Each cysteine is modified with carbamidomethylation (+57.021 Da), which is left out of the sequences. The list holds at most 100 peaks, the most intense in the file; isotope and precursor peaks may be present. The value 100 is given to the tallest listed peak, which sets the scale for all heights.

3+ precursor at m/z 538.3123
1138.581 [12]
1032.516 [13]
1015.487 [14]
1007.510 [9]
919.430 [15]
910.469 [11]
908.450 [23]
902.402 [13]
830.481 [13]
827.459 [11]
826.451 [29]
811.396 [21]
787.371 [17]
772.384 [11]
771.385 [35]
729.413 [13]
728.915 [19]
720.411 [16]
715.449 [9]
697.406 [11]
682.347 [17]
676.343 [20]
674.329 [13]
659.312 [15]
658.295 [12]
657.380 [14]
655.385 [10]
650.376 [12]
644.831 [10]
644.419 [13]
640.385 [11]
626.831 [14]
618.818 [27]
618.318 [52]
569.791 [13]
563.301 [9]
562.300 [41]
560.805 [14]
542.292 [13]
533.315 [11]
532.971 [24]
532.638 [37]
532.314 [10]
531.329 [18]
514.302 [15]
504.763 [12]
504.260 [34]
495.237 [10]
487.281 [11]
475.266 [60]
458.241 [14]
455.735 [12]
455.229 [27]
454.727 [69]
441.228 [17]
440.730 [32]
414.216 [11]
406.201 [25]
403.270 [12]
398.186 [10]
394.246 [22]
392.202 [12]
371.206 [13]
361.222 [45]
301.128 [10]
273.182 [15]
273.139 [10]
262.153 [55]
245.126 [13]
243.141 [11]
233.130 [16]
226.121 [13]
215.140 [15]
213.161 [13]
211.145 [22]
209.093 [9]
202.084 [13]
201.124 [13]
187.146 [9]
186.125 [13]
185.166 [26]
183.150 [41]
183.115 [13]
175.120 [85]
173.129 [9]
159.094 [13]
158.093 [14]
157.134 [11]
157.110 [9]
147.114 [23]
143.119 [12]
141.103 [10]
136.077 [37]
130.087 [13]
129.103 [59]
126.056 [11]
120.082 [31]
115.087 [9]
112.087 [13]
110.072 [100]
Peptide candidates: {"RQLLEGELETLRR": "99%"}
Molecular formula: C68H121N23O22
Mass error: +5.8 ppm
Protein match: Periplakin (PPL, O60437)
Organism: Homo sapiens
Residues whose order the peaks leave open: Q2-E5, L8-E9, T10-R12
Annotation:
175.120	y(1)
273.182	y(4)++
394.246	y(6)++
487.281	y(8)++
728.915	y(12)++
640.385	b(5)
697.406	b(6)
826.451	b(7)
157.110	y(1)-H2O
158.093	y(1)-NH3
657.380	y(5)-NH3
720.411	y(12)-NH3++
532.314	parent-H2O+++
532.638	parent-NH3+++
112.087	Imm-R-NH3
532.971	parent-NH3+++ M+1
729.413	y(12)++ M+1
827.459	b(7) M+1

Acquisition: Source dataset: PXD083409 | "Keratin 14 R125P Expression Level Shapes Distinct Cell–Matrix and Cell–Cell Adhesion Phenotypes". Species of origin: Homo sapiens. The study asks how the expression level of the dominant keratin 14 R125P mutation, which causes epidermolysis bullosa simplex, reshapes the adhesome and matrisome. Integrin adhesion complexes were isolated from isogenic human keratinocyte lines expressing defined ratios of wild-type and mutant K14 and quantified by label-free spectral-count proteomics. The proteins were cleaved with trypsin. Measured on Q Exactive HF.